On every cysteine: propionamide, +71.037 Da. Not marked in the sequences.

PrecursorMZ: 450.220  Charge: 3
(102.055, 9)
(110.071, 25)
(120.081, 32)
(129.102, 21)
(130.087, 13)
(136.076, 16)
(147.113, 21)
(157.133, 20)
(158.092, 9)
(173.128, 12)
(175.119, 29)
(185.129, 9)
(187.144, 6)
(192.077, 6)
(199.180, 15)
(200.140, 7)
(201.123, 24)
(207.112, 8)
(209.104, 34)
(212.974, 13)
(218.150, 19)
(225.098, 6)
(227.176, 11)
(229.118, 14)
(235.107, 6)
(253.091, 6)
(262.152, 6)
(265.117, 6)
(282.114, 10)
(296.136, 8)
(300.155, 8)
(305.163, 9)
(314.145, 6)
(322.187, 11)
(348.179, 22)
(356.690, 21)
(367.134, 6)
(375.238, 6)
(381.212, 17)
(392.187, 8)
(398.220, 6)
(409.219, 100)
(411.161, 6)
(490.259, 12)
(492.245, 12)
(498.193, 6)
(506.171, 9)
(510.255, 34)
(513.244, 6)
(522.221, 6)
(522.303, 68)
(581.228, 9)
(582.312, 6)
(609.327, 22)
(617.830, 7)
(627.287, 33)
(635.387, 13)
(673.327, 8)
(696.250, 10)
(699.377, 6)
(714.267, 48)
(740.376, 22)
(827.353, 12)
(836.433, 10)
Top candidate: AHSN[Deamidated]STDIISFR
Confidence: 98%
Modifications: deamidation on N4 | Elemental formula: C57H89N17O21 | Monoisotopic mass: 1347.6419 Da | Explained intensity: 53% | Bond coverage: 9 of 11 | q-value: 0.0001 | Order not fixed by the main ion series: A1-H2, T6-D7
Assigned peaks: 110.07 = imm. H, 120.08 = imm. F, 158.09 = y1-NH3, 173.13 = int. IS-CO, 175.12 = y1, 199.18 = int. II-CO, 201.12 = int. IS, 207.11 = int. SF-CO, 209.10 = b2, 225.10 = int. HS, 227.18 = int. II, 229.12 = int. DI, 235.11 = int. SF, 296.14 = b3, 305.16 = y2-NH3, 322.19 = y2, 392.19 = y3-NH3, 409.22 = y3, 411.16 = b4, 498.19 = b5, 522.30 = y4, 581.23 = b6-H2O, 635.39 = y5, 696.25 = b7-H2O, 714.27 = b7, 827.35 = b8

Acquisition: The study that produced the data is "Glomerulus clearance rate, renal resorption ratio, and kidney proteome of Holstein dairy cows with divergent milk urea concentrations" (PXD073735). The analysed material came from Bos taurus. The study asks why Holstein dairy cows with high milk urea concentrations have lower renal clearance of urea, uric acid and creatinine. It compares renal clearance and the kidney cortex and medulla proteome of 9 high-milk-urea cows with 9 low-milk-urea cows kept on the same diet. Recorded for this sample: strain: German Holstein; material: kidney cortex and medulla; medium: total mixed ration, 15% crude protein. The protein sample was treated with trypsin for digestion. Data were collected on Q Exactive HF.